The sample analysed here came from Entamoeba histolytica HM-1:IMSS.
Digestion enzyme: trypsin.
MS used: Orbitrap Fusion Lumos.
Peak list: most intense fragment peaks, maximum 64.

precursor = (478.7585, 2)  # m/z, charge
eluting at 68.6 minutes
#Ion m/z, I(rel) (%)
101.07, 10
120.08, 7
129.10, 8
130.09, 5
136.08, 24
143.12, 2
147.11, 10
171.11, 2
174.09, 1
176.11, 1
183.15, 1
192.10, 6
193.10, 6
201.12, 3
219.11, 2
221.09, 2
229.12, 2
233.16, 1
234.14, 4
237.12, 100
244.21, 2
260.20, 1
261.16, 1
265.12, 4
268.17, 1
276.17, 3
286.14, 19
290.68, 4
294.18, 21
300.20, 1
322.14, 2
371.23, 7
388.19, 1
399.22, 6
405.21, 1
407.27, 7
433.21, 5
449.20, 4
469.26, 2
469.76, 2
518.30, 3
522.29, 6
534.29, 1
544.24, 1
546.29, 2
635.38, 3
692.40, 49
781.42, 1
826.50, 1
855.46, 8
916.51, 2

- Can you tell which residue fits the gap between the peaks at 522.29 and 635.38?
  The distance between the peaks is 113.09, which fits the residue mass of leucine or isoleucine (L/I), 113.08.

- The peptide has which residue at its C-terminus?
  Lysine, i.e. K.

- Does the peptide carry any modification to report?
  No, none to report.

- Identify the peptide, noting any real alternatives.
  #1 TYGLDIFK (prob. 99%)

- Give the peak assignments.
  a2 at 237.12 | y6 at 692.40 | immonium Y at 136.08 | y2 at 294.18 | internal-GLD at 286.14 | y1 at 147.11 | y1-H2O at 129.10 | y7 at 855.46 | y3 at 407.27 | immonium F at 120.08 | internal-GLDI at 399.22 | internal-YG-CO at 193.10 | y4 at 522.29 | y1-NH3 at 130.09 | b2 at 265.12 | internal-YGLD at 449.20 | y5 at 635.38 | internal-LD-CO at 201.12 | y2-H2O at 276.17 | internal-GL at 171.11 | b3 at 322.14 | internal-LD at 229.12 | internal-GL-CO at 143.12 | internal-YG at 221.09 | internal-IF-CO at 233.16 | internal-IF at 261.16

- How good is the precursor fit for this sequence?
  Theoretical m/z = 478.7580, thus error = +1.0 ppm.